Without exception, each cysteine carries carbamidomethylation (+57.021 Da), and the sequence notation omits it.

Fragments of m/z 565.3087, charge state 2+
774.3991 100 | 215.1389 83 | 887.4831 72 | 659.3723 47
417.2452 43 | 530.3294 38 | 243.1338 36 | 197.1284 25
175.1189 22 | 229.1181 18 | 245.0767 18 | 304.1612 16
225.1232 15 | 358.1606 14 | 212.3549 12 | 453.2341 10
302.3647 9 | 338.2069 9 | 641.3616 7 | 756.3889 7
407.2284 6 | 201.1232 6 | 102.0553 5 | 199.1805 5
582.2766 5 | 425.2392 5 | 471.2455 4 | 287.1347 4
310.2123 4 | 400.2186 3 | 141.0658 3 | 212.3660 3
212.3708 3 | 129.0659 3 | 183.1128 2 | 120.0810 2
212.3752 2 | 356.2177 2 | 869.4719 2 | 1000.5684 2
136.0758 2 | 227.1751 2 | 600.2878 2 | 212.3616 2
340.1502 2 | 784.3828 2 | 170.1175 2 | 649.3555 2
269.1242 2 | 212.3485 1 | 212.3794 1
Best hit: ELLDEILER
Match confidence: 99%
Alternative assignments: none found
Mods: none; Molecular formula: C49H84N12O18; Error: +0.2 ppm; Protein match: ATP synthase gamma chain (atpG, Q5ZRA0); Taxon: Legionella pneumophila; Observed mass: 1128.603 Da; Residues the ladder does not order: none
Fragment annotation:
| m/z | ion |
|---|---|
| 102.0553 | a1 |
| 175.1189 | y1 |
| 199.1805 | int(LL-CO) |
| 201.1232 | int(LD-CO) |
| 215.1389 | a2 |
| 225.1232 | b2-H2O |
| 227.1751 | int(LL) |
| 229.1181 | int(LD) |
| 243.1338 | b2 |
| 245.0767 | int(DE) |
| 287.1347 | y2-NH3 |
| 304.1612 | y2 |
| 338.2069 | b3-H2O |
| 340.1502 | int(LDE-H2O) |
| 356.2177 | b3 |
| 358.1606 | int(LDE) |
| 400.2186 | y3-NH3 |
| 417.2452 | y3 |
| 453.2341 | b4-H2O |
| 471.2455 | b4 |
| 530.3294 | y4 |
| 582.2766 | b5-H2O |
| 600.2878 | b5 |
| 641.3616 | y5-H2O |
| 659.3723 | y5 |
| 756.3889 | y6-H2O |
| 774.3991 | y6 |
| 869.4719 | y7-H2O |
| 887.4831 | y7 |
| 1000.5684 | y8 |

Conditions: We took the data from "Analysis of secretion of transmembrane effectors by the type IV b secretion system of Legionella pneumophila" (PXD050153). Organism(s): Legionella pneumophila. The enzyme used for digestion was trypsin. MS2 spectra: HCD, acquired on Q Exactive.